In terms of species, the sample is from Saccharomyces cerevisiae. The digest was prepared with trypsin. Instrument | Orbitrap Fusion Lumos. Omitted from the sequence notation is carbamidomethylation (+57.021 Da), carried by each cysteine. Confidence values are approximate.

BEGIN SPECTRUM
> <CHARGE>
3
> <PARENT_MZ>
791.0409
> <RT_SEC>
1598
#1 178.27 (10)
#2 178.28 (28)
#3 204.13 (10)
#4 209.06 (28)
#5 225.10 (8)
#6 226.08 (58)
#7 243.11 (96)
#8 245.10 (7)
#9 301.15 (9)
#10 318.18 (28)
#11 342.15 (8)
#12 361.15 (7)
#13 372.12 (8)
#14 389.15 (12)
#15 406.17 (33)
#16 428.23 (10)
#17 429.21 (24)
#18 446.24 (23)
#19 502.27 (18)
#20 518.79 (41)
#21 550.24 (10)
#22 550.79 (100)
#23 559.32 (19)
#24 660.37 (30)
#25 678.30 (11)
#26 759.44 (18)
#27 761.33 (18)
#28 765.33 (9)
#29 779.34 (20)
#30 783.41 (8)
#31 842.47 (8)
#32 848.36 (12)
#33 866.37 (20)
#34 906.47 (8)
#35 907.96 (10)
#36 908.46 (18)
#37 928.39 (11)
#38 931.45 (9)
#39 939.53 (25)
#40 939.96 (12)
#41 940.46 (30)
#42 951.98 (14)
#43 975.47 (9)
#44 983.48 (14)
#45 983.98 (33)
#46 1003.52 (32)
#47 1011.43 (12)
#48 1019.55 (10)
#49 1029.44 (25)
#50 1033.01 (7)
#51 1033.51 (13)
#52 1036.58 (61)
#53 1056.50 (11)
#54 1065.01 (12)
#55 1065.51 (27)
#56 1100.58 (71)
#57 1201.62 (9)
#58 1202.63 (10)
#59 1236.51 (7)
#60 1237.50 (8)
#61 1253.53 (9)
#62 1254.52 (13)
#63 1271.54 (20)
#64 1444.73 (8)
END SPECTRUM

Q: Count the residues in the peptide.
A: It has 21 residues.

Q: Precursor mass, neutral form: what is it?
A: 2370.101 Da, which is the difference m/z − 1.00728 multiplied by 3.

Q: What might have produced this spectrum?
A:
* NQYSPNSHNQTPPM[Oxidation]VTIQNGK: 99%

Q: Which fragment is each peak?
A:
550.79,y10(2+)
243.11,b2
1100.58,y10
1036.58,y10-64
226.08,b2-17
518.79,y10-64(2+)
406.17,b3
983.98,y18(2+) M+1
1003.52,y9
660.37,y6
318.18,y3
1065.51,y19(2+) M+1
939.53,y9-64
429.21,y4-17
446.24,y4
1271.54,b11
559.32,y5
908.46,y17-64(2+) M+1
759.44,y7
502.27,y9(2+)
983.48,y18(2+)
1254.52,b11-18 M+1
1033.51,y19-64(2+) M+1
939.96,y17(2+)
389.15,b3-17
1065.01,y19(2+)
678.30,internal PNSHNQ
928.39,b8
1056.50,y19-17(2+)
1202.63,y11 M+1
204.13,y2
907.96,y17-64(2+)
550.24,internal PNSHN
428.23,y4-18
1253.53,b11-18
931.45,y17-17(2+)
1201.62,y11
301.15,y3-17
342.15,internal PPM[Oxidation]
225.10,b2-18
906.47,y8
842.47,y8-64
1033.01,y19-64(2+)
245.10,internal PM[Oxidation]

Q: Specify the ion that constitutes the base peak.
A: m/z 550.79 is assigned as y10(2+), that is, the last 10 residues (PPMVTIQNGK), charge 2+.

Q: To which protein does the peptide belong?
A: Cell division control protein 7 (CDC7, P06243), residues 229 to 249.